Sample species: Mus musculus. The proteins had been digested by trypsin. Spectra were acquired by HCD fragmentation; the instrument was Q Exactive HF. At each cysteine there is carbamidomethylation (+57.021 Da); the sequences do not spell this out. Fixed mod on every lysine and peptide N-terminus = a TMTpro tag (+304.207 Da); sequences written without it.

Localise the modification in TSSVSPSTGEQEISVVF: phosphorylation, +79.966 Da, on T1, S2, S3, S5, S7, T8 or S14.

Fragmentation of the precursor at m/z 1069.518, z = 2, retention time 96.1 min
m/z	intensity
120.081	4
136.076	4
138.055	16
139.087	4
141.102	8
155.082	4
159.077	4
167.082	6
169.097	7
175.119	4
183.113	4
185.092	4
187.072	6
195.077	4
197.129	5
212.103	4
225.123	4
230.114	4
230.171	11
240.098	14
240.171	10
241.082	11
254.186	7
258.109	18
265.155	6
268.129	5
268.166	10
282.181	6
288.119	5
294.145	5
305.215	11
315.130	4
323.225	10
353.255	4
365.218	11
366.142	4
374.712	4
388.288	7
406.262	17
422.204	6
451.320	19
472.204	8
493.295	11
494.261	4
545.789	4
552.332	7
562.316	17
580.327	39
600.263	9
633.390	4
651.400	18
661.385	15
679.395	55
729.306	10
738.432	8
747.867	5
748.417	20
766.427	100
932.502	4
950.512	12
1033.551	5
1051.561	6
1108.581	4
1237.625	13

S14 is the modified position, so the peptide reads TSSVSPSTGEQEIS(ph)VVF. For b8 at 1051.561, b9 at 1108.581 and b10 at 1237.625, S14 gives a match and placement on T8 gives none. Looking at b7 at 950.512, b8 at 1051.561 and b10 at 1237.625, the match is with S14, not with S7. b5 at 766.427, b7 at 950.512 and b10 at 1237.625 will fit S14 but will not fit S5.

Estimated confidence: 99%
Labelled peaks: y2 at 265.16 | b1 at 406.26 | b2 at 493.30 | b3 at 580.33 | b4 at 679.40 | b5 at 766.43 | b7 at 950.51 | b8 at 1051.56 | b9 at 1108.58 | b10 at 1237.63 | b3-H2O at 562.32 | b4-H2O at 661.39 | b5-H2O at 748.42 | b7-H2O at 932.50 | b8-H2O at 1033.55 | a3 at 552.33 | a4 at 651.40 | a5 at 738.43 | internal TG at 159.08 | internal SP-H2O at 167.08 | internal SP at 185.09 | internal GE at 187.07 | internal EQ-CO at 230.11 | internal EQ-H2O at 240.10 | internal EQ at 258.11 | internal TGE at 288.12 | internal GEQ at 315.13 | internal S(ph)VV at 366.14 | internal PSTGE at 472.20 | internal PSTGEQ at 600.26 | F immonium at 120.08 | cleaved tag at 305.22